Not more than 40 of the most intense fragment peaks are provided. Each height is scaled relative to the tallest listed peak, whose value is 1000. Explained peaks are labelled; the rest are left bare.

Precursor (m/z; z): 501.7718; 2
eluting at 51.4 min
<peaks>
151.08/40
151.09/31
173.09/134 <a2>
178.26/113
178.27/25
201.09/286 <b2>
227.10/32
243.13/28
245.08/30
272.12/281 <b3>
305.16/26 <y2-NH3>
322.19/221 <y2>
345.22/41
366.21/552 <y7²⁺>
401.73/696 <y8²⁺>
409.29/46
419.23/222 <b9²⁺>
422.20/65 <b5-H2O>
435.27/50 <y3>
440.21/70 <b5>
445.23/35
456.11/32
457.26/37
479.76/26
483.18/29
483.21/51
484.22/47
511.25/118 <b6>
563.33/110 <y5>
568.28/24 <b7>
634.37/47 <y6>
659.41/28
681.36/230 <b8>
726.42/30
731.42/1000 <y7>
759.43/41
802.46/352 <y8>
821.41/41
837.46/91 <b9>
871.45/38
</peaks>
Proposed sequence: AEAPAAGIRF
ID confidence: near certain
Mods: none
Calculated mass: 1001.5294 Da
Matched intensity: 85%
Bond coverage: 8 of 9
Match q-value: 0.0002
Organism: Homo sapiens
Residues whose order the peaks leave open: A1-E2

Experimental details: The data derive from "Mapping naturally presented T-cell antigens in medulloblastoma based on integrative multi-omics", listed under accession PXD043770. Taxonomy: Homo sapiens. No enzymatic digestion preceded the measurement of these peptides. Measured on Orbitrap Fusion Lumos (CID).